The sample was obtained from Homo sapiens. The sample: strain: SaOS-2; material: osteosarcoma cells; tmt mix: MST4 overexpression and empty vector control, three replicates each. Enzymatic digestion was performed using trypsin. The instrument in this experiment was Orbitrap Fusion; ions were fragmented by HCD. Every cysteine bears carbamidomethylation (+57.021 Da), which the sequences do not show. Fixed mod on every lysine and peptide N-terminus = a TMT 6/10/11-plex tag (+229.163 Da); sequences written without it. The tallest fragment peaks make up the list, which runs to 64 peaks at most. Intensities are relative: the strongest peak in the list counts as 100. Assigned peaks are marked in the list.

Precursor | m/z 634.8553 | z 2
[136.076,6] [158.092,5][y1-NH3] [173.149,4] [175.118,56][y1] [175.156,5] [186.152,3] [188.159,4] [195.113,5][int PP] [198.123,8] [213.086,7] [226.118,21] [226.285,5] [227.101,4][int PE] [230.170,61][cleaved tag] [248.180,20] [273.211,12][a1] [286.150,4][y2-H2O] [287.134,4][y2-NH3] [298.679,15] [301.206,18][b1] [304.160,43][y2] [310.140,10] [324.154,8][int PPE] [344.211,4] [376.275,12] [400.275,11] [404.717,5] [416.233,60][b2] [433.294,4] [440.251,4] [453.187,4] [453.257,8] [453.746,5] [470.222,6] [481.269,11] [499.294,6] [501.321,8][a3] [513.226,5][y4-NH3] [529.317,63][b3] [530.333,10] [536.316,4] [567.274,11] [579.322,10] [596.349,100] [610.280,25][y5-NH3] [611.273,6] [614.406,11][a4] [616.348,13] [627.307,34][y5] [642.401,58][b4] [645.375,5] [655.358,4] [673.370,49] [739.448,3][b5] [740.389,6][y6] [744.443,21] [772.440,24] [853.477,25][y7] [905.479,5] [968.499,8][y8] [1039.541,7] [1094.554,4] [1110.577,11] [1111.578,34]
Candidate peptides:
1) ADLLPPEER - 0.99
Modifications: only the fixed ones
Elemental formula: C53[13C]4H94N13[15N]O18
Mass error: -1.1 ppm
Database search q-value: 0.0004
Organism: Homo sapiens
Observed mass: 1267.696 Da